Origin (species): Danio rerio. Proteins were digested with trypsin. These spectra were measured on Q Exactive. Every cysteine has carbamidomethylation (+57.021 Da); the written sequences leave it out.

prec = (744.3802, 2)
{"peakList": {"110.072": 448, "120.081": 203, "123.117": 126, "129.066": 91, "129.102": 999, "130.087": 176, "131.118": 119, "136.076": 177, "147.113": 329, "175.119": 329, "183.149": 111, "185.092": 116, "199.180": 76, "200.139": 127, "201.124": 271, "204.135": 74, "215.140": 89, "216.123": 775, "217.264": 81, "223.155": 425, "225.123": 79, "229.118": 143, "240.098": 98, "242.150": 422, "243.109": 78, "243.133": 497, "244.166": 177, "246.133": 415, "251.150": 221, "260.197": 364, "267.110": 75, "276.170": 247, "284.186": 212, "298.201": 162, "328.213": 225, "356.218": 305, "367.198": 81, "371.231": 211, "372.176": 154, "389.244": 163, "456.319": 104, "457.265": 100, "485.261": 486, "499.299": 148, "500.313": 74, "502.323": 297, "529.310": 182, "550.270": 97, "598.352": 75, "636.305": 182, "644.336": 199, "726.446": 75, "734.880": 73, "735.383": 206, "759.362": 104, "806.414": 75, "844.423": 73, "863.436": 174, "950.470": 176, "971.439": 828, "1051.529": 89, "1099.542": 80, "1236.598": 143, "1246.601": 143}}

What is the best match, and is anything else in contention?
IQFKPDDGISPDR
Match confidence: 0.99

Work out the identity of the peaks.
[(175.119, "y1+"), (644.336, "y6+"), (759.362, "y7+"), (971.439, "y9+"), (1099.542, "y10+"), (550.270, "y10++"), (1246.601, "y11+"), (242.150, "b2+"), (844.423, "b7+"), (225.123, "b2-NH3+"), (499.299, "b4-H2O+"), (735.383, "prec-H2O++"), (120.081, "F immonium")]

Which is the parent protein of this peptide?
Far upstream element-binding protein 3 isoform X1 (fubp3, A0AC58JIU8), residues 292 to 304.

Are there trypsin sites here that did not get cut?
None.